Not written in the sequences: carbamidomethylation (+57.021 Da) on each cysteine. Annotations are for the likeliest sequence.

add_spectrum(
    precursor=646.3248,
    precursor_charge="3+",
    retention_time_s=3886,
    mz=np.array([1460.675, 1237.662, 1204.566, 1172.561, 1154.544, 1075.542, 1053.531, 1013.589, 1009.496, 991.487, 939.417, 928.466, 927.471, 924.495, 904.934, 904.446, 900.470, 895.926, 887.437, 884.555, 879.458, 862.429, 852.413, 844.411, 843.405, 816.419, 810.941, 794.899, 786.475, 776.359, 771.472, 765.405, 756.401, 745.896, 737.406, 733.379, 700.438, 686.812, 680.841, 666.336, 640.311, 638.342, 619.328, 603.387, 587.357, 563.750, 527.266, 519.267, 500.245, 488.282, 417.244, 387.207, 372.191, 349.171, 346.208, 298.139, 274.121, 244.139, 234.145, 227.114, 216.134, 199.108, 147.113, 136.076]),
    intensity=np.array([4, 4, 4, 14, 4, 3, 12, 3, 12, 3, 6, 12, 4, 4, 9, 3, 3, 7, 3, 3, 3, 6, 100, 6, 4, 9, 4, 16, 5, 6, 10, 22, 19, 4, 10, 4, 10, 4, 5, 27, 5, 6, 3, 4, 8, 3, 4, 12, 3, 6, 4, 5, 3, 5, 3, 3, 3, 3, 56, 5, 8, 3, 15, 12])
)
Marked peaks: {"immonium Y": 136.076, "y1": 147.113, "y2-H2O": 216.134, "b2-NH3": 227.114, "y2": 234.145, "b2": 244.139, "y3": 349.171, "int(RIDD)": 500.245, "b5": 519.267, "a6": 638.342, "b6": 666.336, "b11++": 680.841, "y6": 733.379, "a7": 737.406, "b7": 765.405, "b13++": 794.899, "b14-H2O++": 843.405, "y7-H2O": 844.411, "b14++": 852.413, "y7": 862.429, "b15++": 895.926, "a8": 900.470, "b8": 928.466, "y8-H2O": 991.487, "y8": 1009.496, "b9": 1075.542, "y9-H2O": 1154.544, "y9": 1172.561, "b10": 1204.566}
Best candidate: SRGFAFVYFERIDDSK, probability 99%
Calculated mass: 1935.9479 Da | Precursor mass error: +2.4 ppm | Share of listed intensity explained: 68% | Organism: Homo sapiens | Precursor neutral mass: 1935.953 Da | Order not fixed by the main ion series: S1-R2, G3-A5, I12-D13

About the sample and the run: Source species: Homo sapiens. Recorded for this sample: strain: U2OS; treatment: hydroxyurea; time: 24 h; extract: His10-SUMO-2 conjugate purification (denaturing). Proteins were digested with trypsin. Tandem mass spectra were obtained by HCD.